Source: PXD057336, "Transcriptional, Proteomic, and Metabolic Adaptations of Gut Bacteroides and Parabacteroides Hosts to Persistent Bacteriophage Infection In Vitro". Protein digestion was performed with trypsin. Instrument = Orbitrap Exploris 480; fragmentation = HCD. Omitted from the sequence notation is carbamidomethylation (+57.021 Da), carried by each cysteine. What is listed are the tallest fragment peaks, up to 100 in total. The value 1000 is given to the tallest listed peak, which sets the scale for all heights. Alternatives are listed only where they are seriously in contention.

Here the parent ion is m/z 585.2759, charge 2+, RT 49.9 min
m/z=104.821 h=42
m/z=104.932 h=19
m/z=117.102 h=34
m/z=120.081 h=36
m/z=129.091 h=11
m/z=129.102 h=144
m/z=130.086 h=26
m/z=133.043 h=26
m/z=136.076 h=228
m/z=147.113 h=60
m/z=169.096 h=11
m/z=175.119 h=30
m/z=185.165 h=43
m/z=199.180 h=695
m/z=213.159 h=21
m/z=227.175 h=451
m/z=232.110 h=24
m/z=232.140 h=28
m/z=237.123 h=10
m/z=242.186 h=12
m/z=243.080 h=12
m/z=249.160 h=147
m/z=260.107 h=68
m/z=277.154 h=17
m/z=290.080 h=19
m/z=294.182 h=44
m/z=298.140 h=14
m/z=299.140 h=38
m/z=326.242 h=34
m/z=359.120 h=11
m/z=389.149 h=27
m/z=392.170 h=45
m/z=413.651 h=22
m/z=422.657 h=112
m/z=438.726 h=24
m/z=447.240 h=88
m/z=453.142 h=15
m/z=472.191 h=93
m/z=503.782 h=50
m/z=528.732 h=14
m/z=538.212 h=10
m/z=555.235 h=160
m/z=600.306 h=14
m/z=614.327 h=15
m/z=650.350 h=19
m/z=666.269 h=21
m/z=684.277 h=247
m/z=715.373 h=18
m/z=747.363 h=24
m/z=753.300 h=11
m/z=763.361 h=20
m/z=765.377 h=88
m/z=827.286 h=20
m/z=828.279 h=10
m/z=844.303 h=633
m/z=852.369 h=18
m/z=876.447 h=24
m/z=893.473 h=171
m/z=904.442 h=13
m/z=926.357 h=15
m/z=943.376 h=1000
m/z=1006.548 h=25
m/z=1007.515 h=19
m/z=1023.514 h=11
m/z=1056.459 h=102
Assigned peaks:
175.119,y1
232.140,y2
392.170,y3
555.235,y4
684.277,y5
844.303,y6
422.657,y6(2+)
943.376,y7
472.191,y7(2+)
1056.459,y8
528.732,y8(2+)
227.175,b2
326.242,b3
538.212,y4-NH3
666.269,y5-H2O
827.286,y6-NH3
413.651,y6-H2O(2+)
926.357,y7-NH3
199.180,a2
185.165,IV-CO internal
213.159,IV internal
232.110,VC-CO internal
260.107,VC internal
290.080,CE internal
389.149,VCE internal
453.142,CEY internal
133.043,Imm-C(cam)
136.076,Imm-Y
Interpretation: IIVCEYCGR
Confidence: 0.99
Mods: only the fixed ones
Molecular formula: C49H80N14O15S2
Theoretical neutral mass: 1168.5369 Da
Share of listed intensity explained: 76%
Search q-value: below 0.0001
Measured neutral mass: 1168.537 Da
Stretches of unproven order: none
Looks chimeric with: YLKDNELFK, charge 2, m/z 585.31; its peaks: y1 147.113, b2 277.154, y2 294.182, y5 650.350, b6 763.361, y6 765.377, b7 876.447, y7 893.473, b8 1023.514